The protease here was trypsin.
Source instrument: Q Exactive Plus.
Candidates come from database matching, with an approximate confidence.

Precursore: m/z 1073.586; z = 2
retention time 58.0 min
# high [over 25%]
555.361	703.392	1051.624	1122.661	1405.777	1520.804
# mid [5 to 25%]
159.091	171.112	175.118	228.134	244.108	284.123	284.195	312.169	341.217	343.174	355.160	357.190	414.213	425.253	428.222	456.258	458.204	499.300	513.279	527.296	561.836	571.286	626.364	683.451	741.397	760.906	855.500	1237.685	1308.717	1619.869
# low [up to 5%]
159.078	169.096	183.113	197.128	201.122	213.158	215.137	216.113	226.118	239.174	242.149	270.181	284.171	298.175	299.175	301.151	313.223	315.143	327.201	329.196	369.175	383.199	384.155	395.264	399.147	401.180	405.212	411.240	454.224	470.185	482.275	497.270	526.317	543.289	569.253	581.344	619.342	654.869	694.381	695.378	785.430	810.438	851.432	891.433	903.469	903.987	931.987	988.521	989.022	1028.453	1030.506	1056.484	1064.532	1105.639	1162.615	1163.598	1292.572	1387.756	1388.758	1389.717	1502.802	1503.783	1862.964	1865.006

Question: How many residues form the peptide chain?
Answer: 20 residues.

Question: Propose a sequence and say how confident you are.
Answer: AVIGWVDPADAPVD(cam)KPGLLR, 90%

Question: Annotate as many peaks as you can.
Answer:
ion	m/z
W immonium	159.091
int PA	169.096
b2	171.112
y1	175.118
int PV	197.128
int VI	213.158
int GW-CO	216.113
int GW	244.108
int VIG	270.181
int DPA	284.123
b3	284.195
int D(cam)K	301.151
a4	313.223
b4	341.217
int GWV	343.174
int PADA	355.160
int IGW	357.190
int PVD(cam)	369.175
int DPAD	399.147
int WVD	401.180
int VIGW	456.258
int GWVD	458.204
int PVD(cam)K	497.270
a5	499.300
b5	527.296
y5	555.361
y10++	561.836
y11++	619.342
b6	626.364
y12++	654.869
y6	683.451
y13-H2O++	694.381
y13++	703.392
b7	741.397
y14++	760.906
y15++	810.438
y7	855.500
y16++	903.469
y17++	931.987
y18++	988.521
y9	1051.624
y10-NH3	1105.639
y10	1122.661
y11	1237.685
y12	1308.717
y13-H2O	1387.756
y13-NH3	1388.758
y13	1405.777
y14-H2O	1502.802
y14-NH3	1503.783
y14	1520.804
y15	1619.869
y17	1862.964

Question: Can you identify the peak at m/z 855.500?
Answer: The ion at m/z 855.500 is y7, corresponding to the last 7 residues (DKPGLLR), charge 1+.

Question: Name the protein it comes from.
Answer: Uncharacterized protein (PTTT1_LOCUS39300, A0A8J9SEX7), residues 97 to 116.

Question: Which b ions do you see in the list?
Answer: b2, b3, b4, b5, b6 and b7.

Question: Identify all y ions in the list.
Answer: y1, y5, y6, y7, y9, y10, y11, y12, y13, y14, y15, y16, y17 and y18.